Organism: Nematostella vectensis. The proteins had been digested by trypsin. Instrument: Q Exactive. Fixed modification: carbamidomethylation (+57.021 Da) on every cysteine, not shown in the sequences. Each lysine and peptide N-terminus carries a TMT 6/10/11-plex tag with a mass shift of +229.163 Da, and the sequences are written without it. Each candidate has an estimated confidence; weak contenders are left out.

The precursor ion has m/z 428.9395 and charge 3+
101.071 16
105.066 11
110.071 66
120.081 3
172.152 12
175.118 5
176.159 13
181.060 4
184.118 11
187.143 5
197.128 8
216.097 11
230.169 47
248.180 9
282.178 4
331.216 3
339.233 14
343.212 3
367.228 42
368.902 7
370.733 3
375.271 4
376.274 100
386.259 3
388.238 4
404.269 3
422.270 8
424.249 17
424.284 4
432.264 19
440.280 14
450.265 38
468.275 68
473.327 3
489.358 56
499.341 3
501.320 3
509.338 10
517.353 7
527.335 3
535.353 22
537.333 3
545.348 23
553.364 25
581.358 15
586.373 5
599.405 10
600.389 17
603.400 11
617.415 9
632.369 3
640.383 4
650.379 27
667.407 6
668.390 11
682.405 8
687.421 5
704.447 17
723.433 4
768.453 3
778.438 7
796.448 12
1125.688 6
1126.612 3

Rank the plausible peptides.
HTLSQIK
Posterior probability: 98%

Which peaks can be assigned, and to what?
[(376.274, "y1"), (489.358, "y2"), (617.415, "y3"), (704.447, "y4"), (367.228, "b1"), (184.118, "b1^2"), (468.275, "b2"), (581.358, "b3"), (668.390, "b4"), (796.448, "b5"), (599.405, "y3-H2O"), (600.389, "y3-NH3"), (687.421, "y4-NH3"), (450.265, "b2-H2O"), (282.178, "b3-H2O^2"), (650.379, "b4-H2O"), (778.438, "b5-H2O"), (339.233, "a1"), (440.280, "a2"), (553.364, "a3"), (768.453, "a5"), (216.097, "int. SQ"), (101.071, "immonium Q"), (110.071, "immonium H"), (230.169, "cleaved tag")]

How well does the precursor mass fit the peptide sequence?
m/z (calc) = 428.9395; error = 0.0 ppm.